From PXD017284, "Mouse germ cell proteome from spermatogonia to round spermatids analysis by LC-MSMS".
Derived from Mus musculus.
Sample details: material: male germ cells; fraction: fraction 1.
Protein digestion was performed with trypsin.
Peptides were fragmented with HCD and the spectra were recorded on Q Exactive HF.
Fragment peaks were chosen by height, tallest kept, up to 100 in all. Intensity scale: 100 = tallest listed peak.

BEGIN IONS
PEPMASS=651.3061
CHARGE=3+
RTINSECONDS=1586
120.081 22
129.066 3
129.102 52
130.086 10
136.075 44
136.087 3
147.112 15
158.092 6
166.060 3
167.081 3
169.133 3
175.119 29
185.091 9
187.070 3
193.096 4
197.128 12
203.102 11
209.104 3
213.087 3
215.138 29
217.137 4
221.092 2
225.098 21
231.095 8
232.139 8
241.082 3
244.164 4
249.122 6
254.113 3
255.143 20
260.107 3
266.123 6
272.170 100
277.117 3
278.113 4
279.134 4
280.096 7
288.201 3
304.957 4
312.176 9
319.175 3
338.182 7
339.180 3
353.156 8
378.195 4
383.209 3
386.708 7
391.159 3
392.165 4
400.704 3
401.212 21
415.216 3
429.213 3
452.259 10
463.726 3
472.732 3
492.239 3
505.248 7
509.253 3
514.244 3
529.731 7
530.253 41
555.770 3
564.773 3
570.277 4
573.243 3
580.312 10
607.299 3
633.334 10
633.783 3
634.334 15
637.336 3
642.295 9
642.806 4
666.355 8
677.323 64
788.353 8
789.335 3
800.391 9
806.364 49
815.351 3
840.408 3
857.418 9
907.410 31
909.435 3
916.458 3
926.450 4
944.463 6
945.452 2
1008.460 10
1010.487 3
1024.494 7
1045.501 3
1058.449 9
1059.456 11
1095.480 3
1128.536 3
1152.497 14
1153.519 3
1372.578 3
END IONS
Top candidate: KVSHQGYGSTTEFEEPR - secure
PTMs: none
Elemental formula: C84H126N24O30
Error: -5.5 ppm
Explained intensity: 65%
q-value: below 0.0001
Precursor neutral mass: 1950.896 Da
Order not shown by the fragments: K1-H4
Ions assigned: {"120.081": "immonium F", "136.075": "immonium Y", "158.092": "y1-NH3", "175.119": "y1", "185.091": "int(TT-H2O)", "193.096": "int(GY-CO)", "203.102": "int(TT)", "213.087": "int(TE-H2O)", "221.092": "int(GY)", "225.098": "int(SH)", "231.095": "int(TE)", "249.122": "int(EF-CO)", "255.143": "y2-NH3", "266.123": "int(HQ)", "272.170": "y2", "277.117": "int(EF)", "278.113": "int(GYG)", "319.175": "b6^2", "353.156": "int(SHQ)", "383.209": "y3-H2O", "400.704": "b7^2", "401.212": "y3", "429.213": "b8^2", "452.259": "b4", "463.726": "b9-H2O^2", "472.732": "b9^2", "514.244": "b10-H2O^2", "530.253": "y4", "564.773": "b11-H2O^2", "580.312": "b5", "637.336": "b6", "677.323": "y5", "788.353": "y6-H2O", "789.335": "y6-NH3", "800.391": "b7", "806.364": "y6", "840.408": "b8-NH3", "857.418": "b8", "907.410": "y7", "916.458": "a9", "926.450": "b9-H2O", "944.463": "b9", "1008.460": "y8", "1045.501": "b10", "1095.480": "y9", "1128.536": "b11-H2O", "1152.497": "y10", "1372.578": "y12"}